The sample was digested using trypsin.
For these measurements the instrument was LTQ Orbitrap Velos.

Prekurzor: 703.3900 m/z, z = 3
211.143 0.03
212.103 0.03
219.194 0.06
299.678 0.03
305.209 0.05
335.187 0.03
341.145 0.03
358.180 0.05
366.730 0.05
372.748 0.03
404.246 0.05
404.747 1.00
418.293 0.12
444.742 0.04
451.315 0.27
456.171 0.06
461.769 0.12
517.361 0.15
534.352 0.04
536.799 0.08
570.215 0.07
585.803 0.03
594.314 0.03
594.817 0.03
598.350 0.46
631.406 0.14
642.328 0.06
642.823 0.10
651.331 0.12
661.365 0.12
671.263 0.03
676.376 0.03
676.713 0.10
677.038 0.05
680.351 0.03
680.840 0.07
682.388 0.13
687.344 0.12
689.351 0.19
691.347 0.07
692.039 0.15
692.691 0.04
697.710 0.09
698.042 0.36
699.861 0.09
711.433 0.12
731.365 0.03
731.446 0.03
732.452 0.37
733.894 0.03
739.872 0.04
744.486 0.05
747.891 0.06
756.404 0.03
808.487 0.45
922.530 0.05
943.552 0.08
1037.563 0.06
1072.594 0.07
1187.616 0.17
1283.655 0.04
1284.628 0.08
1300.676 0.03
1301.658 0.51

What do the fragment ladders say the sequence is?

The precursor has m/z 703.3900 and charge 3+, which gives a neutral mass of 2107.148 Da.

y ladder from the C-terminus, baseline water + proton = 19.018:
y1 451.315: +432.297 = K(+304.21)
y2 598.350: +147.035 = M(+15.99)
y3 711.433: +113.083 = L/I
y4 808.487: +97.054 = P
y5 922.530: +114.043 = N
y6 1037.563: +115.033 = D
From the final y ion to the whole peptide (MH+): 1070.59 = a gap that this step does not resolve

The b ions, taken from the N-terminus, build up from a proton (1.007):
b1 418.293: +417.286 = L/I with the terminal +304.21
b2 517.361: +99.068 = V
b3 631.406: +114.045 = N
b4 732.452: +101.046 = T
b6 943.552: +211.100 = possibly N + P (order not shown)
b 1300.676: +357.124 = a gap that this step does not resolve

b 943.552 plus y 1037.563 differs from the neutral mass plus two protons by 128.05 = Q

These steps get as far as [iTRAQ8plex]-LVNT<211.100>QDNPLM[Oxidation]K[iTRAQ8plex], leaving the gaps open. Read L as L or I.

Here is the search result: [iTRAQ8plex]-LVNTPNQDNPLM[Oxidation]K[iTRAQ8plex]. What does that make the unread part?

- PN: calculated 211.096, observed 211.100
The peptide's calculated mass is 2107.156 Da.

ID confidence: 0.99
Fragment assignments: 451.315 -> y_1, 598.350 -> y_2, 299.678 -> y_2 2+, 711.433 -> y_3, 808.487 -> y_4, 404.747 -> y_4 2+, 922.530 -> y_5, 461.769 -> y_5 2+, 1037.563 -> y_6, 418.293 -> b_1, 517.361 -> b_2, 631.406 -> b_3, 732.452 -> b_4, 943.552 -> b_6, 1300.676 -> b_9, 534.352 -> y_2-CH4SO, 744.486 -> y_4-CH4SO, 372.748 -> y_4-CH4SO 2+, 680.351 -> y_9-NH3 2+, 1283.655 -> b_9-NH3, 697.710 -> p-NH3 3+, 211.143 -> internal PL, 212.103 -> internal PN, 358.180 -> internal PLM[Oxidation], 305.209 -> intact tag